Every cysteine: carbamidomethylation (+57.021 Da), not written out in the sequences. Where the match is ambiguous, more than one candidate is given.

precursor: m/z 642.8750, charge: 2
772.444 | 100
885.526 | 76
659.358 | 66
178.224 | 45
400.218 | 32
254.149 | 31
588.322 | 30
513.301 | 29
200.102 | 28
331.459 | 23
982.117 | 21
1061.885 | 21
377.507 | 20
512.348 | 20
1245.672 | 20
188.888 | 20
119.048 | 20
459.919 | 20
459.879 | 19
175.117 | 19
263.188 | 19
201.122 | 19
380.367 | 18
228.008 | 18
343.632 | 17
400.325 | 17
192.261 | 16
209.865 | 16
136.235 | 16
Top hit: ISAQLLANWLR
How sure: confident
Modifications: none | Mass error: +0.3 ppm | Share of listed intensity explained: 53% | Cleavages seen: 6 of 10 | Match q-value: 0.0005 | Observed mass: 1283.735 Da | Residues the ladder does not order: I1-S2, A3-Q4, N8-L10
What each peak is: 772.44 is y6+; 885.53 is y7+; 659.36 is y5+; 400.22 is b4+; 254.15 is b3-H2O+; 588.32 is y4+; 513.30 is b5+; 200.10 is int(AQ); 175.12 is y1+; 201.12 is b2+

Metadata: The protease here was trypsin. MS instrument: Orbitrap Fusion Lumos | fragmentation: HCD.